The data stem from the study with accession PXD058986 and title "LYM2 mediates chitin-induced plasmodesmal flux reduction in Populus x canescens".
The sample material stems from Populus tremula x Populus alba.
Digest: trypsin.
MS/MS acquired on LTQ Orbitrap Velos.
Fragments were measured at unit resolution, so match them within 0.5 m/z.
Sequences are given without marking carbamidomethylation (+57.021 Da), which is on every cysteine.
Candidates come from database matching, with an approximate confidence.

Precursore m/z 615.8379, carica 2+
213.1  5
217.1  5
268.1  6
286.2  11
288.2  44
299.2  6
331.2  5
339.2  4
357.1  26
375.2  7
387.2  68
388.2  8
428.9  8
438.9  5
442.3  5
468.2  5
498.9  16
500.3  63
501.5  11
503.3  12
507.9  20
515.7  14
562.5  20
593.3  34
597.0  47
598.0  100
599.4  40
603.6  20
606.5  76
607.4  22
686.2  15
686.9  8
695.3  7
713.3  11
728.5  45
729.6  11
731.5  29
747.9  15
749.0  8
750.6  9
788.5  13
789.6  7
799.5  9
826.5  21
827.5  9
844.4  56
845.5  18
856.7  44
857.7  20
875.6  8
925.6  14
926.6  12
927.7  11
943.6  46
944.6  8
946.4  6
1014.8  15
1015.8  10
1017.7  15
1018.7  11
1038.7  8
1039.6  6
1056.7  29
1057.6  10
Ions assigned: {"y2": 288.2, "y3": 387.2, "y4": 500.3, "y5": 599.4, "y6": 728.5, "y7": 856.7, "y7++": 428.9, "y9": 1014.8, "y9++": 507.9, "b2": 217.1, "b4": 375.2, "b5": 503.3, "b7": 731.5, "b8": 844.4, "b9": 943.6, "b10": 1056.7, "b3-H2O": 286.2, "b4-H2O": 357.1, "b7-H2O": 713.3, "b8-H2O": 826.5, "b9-H2O": 925.6, "b10-H2O": 1038.7, "prec-H2O++": 606.5, "y3 isotope": 388.2, "y4 isotope": 501.5, "y6 isotope": 729.6, "b8 isotope": 845.5, "y7 isotope": 857.7, "b9 isotope": 944.6, "y9 isotope": 1015.8, "b10 isotope": 1057.6}
ID: DTSAQEVLVIR (0.99)
Modified residues: none | Theoretical neutral mass: 1229.6616 Da | Backbone bonds with an ion: 8 of 10